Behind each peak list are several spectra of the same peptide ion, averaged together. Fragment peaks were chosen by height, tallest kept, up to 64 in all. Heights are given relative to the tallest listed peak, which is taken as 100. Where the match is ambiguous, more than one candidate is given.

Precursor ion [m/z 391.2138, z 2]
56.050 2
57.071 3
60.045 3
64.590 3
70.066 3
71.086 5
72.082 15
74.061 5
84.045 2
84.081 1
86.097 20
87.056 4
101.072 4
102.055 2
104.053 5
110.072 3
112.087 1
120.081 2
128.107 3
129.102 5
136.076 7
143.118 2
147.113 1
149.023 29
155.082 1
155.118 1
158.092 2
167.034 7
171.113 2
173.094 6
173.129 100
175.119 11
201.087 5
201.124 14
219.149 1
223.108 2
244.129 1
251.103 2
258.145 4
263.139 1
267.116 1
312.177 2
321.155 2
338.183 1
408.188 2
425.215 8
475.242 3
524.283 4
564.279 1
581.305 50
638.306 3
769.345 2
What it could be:
1. SLGVSYR [99%]
Modified residues: none
Elemental formula: C34H56N10O11
Matched intensity: 69%
Bonds covered: 5 of 6
Residues the ladder does not order: S1-L2
Peak assignments: 173.129: a2; 581.305: y5; 86.097: imm(L/I); 72.082: imm(V); 201.124: b2; 175.119: y1; 425.215: y3; 136.076: imm(Y); 258.145: b3; 524.283: y4; 60.045: a1; 408.188: y3-NH3; 321.155: y2-NH3; 143.118: internal LG-CO; 158.092: y1-NH3; 171.113: internal LG; 251.103: internal SY; 223.108: internal SY-CO; 564.279: y5-NH3; 112.087: imm(R-NH3); 338.183: y2; 244.129: internal GVS

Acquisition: Derived from Escherichia coli. Ions fragmented via HCD.